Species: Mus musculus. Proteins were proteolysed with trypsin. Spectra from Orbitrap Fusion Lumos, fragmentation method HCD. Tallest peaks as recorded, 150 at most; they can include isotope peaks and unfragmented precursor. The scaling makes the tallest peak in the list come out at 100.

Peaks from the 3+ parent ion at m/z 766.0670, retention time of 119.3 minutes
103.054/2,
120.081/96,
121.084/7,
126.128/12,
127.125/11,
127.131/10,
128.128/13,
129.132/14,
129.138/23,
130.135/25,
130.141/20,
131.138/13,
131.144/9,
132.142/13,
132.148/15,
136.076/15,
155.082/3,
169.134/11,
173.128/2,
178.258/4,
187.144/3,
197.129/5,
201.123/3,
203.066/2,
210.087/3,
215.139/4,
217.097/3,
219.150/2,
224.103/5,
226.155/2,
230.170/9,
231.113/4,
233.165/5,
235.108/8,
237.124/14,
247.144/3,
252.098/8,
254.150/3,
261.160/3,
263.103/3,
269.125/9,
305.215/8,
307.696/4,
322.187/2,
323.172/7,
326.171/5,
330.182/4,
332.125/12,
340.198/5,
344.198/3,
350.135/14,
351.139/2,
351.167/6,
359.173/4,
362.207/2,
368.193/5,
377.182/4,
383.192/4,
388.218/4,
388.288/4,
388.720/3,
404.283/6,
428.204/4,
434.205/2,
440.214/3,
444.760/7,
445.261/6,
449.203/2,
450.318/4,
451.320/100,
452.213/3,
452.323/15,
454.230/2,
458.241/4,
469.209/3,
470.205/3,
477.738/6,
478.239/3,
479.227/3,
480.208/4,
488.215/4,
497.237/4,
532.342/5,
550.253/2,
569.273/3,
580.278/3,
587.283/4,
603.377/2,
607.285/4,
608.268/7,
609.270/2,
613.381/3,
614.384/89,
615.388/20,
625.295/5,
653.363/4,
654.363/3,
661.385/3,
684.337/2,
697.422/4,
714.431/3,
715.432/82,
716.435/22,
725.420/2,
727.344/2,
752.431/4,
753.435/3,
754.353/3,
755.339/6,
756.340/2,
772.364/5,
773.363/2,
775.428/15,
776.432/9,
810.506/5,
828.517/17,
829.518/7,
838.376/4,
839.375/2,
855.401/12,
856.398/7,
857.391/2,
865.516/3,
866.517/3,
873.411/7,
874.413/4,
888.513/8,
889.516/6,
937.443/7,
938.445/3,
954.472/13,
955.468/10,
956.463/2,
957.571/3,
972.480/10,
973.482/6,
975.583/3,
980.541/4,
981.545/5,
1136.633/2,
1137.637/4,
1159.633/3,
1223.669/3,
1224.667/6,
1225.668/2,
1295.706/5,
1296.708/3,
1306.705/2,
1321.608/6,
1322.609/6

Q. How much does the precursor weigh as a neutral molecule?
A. It comes to 2295.179 Da, via (m/z − 1.00728) × 3.

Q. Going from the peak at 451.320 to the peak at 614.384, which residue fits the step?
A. The gap amounts to 163.064; the matching residue is tyrosine (Y) at residue mass 163.063.

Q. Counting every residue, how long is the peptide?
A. It contains 18 residues.

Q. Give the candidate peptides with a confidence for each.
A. NGPVEGAFTVFSDFLTYK(+304.21)
Match probability: 99%
Could also be: n/a

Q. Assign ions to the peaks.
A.
120.081  imm. F
121.084  imm. F iso1
126.128  reporter ion
127.125  reporter ion
127.131  reporter ion
128.128  reporter ion
129.132  reporter ion
129.138  reporter ion
130.135  reporter ion
130.141  reporter ion
131.138  reporter ion
131.144  reporter ion
132.142  reporter ion
132.148  reporter ion
136.076  imm. Y
155.082  int(GP)
169.134  int(PV-CO)
173.128  int(TV-CO)
187.144  int(LT-CO)
197.129  int(PV)
201.123  int(TV)
203.066  int(SD)
215.139  int(LT)
217.097  int(FS-H2O)
219.150  int(VF-CO)
233.165  int(FL-CO)
235.108  int(FS)
247.144  int(VF)
252.098  b3-NH3
254.150  int(GPV)
261.160  int(FL)
263.103  int(DF)
269.125  b3
305.215  cleaved tag
307.696  y2(2+)
326.171  int(PVE)
332.125  int(FSD-H2O)
340.198  a4
344.198  int(FLT-H2O)
350.135  int(FSD)
351.139  int(FSD) iso1
351.167  b4-NH3
362.207  int(FLT)
368.193  b4
377.182  int(GAFT)
383.192  int(GPVE)
449.203  int(VFSD)
451.320  y1
452.323  y1 iso1
454.230  int(PVEGA)
479.227  b5-H2O
480.208  b5-NH3
497.237  b5
607.285  b7-H2O
608.268  b7-NH3
609.270  b7-NH3 iso1
614.384  y2
615.388  y2 iso1
625.295  b7
697.422  y3-H2O
715.432  y3
716.435  y3 iso1
754.353  b8-H2O
755.339  b8-NH3
756.340  b8-NH3 iso1
772.364  b8
773.363  b8 iso1
810.506  y4-H2O
828.517  y4
829.518  y4 iso1
855.401  b9-H2O
856.398  b9-H2O iso1
873.411  b9
874.413  b9 iso1
954.472  b10-H2O
955.468  b10-H2O iso1
956.463  b10-H2O iso2
957.571  y5-H2O
972.480  b10
973.482  b10 iso1
975.583  y5
1159.633  y7-H2O
1306.705  y8-H2O
1321.608  b13
1322.609  b13 iso1

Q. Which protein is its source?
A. Cathepsin B (Ctsb, P10605), residues 246 to 263.

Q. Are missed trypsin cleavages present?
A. Zero missed sites.

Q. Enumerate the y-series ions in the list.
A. y1, y2, y3, y4 and y5.